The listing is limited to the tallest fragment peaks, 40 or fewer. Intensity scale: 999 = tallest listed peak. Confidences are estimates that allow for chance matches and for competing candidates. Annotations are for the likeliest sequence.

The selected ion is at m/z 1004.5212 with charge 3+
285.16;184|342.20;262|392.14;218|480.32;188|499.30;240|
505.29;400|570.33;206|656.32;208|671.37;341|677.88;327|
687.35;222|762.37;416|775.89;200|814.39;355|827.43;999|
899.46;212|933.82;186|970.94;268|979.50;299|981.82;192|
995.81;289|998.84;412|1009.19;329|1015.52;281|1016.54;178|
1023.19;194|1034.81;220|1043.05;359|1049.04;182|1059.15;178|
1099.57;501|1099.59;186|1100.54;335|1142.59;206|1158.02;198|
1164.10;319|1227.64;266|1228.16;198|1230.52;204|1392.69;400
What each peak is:
ion	m/z
y4	499.30
y8	899.46
y12^2	677.88
y15^2 +PSD	827.43
y18^2 +QLW[Trp->Kynurenin]	1043.05
y19^2 +L	1099.57
y21^2 +QQ	1227.64
b3 +VEL	342.20
b7	814.39
b19^2	1100.54
precursor-NH3^3	998.84
Hits:
* VELSEQQLQLW[Trp->Kynurenin]PSDVDKLSPTDNLPR, probability 40%
Precursor neutral mass: 3010.542 Da

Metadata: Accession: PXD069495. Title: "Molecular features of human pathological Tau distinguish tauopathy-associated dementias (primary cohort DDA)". Sample origin: Homo sapiens. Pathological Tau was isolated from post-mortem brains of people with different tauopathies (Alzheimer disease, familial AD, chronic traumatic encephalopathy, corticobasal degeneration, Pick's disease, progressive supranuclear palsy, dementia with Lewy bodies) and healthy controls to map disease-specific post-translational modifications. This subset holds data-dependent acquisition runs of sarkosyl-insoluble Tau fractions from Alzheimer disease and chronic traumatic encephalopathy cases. Conditions of this sample: material: cerebral cortex; clinical group: Alzheimer disease; extract: sarkosyl-insoluble fraction. The digestion used trypsin. Spectra were acquired on timsTOF Pro.